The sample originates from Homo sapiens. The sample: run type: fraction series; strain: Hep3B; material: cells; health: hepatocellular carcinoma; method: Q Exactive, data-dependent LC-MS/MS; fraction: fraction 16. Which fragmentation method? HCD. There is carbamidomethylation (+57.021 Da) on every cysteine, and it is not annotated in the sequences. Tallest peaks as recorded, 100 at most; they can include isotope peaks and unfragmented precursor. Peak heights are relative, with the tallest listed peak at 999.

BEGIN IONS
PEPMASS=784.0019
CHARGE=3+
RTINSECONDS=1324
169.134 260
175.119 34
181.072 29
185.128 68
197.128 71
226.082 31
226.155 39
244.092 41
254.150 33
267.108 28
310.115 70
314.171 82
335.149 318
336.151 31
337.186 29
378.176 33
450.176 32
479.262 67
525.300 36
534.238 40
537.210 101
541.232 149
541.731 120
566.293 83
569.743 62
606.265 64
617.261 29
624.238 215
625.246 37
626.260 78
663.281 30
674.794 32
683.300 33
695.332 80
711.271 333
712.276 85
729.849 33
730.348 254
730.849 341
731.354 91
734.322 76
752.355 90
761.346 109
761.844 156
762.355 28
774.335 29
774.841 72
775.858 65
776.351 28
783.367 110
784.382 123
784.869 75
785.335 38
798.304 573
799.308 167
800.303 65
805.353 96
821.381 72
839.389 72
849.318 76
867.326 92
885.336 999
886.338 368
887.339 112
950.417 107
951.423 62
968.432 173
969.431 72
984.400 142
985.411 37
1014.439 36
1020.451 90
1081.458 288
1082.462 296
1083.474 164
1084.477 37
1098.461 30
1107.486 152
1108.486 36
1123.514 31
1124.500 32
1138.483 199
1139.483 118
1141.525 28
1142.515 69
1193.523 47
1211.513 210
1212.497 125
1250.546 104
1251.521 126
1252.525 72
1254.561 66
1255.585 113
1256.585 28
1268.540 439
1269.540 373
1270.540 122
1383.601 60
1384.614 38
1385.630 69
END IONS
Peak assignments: y1 +R = 175.119; y2 +C = 335.149; y3 +D = 450.176; y4 +S = 537.210; y5 +S = 624.238; y6 +S = 711.271; y7 +S = 798.304; y8 +S = 885.336; y9 +V = 984.400; y10 +P = 1081.458; y10 2+ = 541.232; y11 +G = 1138.483; y11 2+ = 569.743; b4 = 479.262; b5 +S = 566.293; b6 +E = 695.332; b7 +G = 752.355; b8 +S = 839.389; b9 +E = 968.432; b10 +N = 1082.462; b11 +E = 1211.513; b11 2+ = 606.265; b12 +G = 1268.540; b13 2+ +P = 683.300; b19 2+ = 950.417; y8-H2O = 867.326; b8-H2O = 821.381; b12-NH3 = 1251.521; b12-NH3 2+ = 626.260; b13-NH3 2+ = 674.794; int. PV-CO = 169.134; int. PV = 197.128; int. EN-H2O = 226.082; int. EN = 244.092; int. GPV = 254.150; y2 isotope = 336.151; y10 2+ isotope = 541.731; y5 isotope = 625.246; y6 isotope = 712.276; y7 isotope = 799.308; y8 isotope = 886.338; y8 2nd isotope = 887.339; b9 isotope = 969.431; y9 isotope = 985.411; b10 isotope = 1083.474; b10 2nd isotope = 1084.477; y11 isotope = 1139.483; b12-NH3 isotope = 1252.525; b12 isotope = 1269.540; b12 2nd isotope = 1270.540
Best match: DLLHSEGSENEGPVSSSSSDCR selected as M+1
Estimated confidence: good, 90%
Competing matches: none in contention
Mods: only the fixed ones
Elemental formula: C91H145N29O42S
Calculated monoisotopic mass: 2347.9823 Da
Protein match: Serine/threonine-protein phosphatase 4 regulatory subunit 2 (PPP4R2, Q9NY27)
Neutral mass: 2348.984 Da (M+1 peak)
Further peaks fit a co-eluting peptide: LAEFSSQAAEEEEK/2 at m/z 784.36, with b2 = 185.128; b3 = 314.171; y4 = 534.238; y5 = 663.281; y6 = 734.322; y7 = 805.353; y9 = 1020.451; y10 = 1107.486